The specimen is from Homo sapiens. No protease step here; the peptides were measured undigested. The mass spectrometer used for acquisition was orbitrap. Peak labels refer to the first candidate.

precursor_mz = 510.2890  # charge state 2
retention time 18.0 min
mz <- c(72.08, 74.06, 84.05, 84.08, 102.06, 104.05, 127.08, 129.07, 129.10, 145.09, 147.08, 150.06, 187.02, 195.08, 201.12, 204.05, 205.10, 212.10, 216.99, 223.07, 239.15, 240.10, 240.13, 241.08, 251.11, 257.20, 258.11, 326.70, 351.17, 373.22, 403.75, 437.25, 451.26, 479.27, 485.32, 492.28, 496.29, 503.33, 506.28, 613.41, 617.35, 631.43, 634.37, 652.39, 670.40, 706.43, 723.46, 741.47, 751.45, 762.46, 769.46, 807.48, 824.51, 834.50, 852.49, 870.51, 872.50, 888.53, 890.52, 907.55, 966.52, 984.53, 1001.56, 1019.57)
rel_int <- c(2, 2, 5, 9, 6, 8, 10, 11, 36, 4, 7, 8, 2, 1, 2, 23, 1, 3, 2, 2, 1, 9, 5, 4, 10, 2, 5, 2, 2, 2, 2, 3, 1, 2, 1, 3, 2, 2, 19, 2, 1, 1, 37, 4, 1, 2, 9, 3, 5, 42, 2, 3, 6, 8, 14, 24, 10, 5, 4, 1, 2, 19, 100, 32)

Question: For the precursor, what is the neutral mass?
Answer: The m/z less the proton mass (1.00728), all multiplied by 2, is 1018.563 Da.

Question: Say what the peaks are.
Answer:
762.46,y6
634.37,y5
1019.57,prec
870.51,b7
506.28,y4
251.11,y2
240.10,b2-H2O
84.08,K-NH3 immonium
104.05,M immonium
150.06,y1
102.06,a1
751.45,b6-H2O
84.05,E-H2O immonium
258.11,b2
890.52,y7
652.39,b5-H2O
241.08,b2-NH3
437.25,y7-NH3²⁺
741.47,a6
201.12,VT internal
769.46,b6
496.29,b4-H2O
72.08,V immonium
373.22,y6-NH3²⁺
326.70,b5-H2O²⁺
74.06,T immonium
257.20,KK internal
617.35,y5-NH3
670.40,b5
485.32,KRVT internal

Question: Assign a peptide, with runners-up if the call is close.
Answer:
- EQKKRVTM: near certain

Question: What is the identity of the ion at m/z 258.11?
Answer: The signal at m/z 258.11 is annotated b2: the first 2 residues (EQ), charge 1+.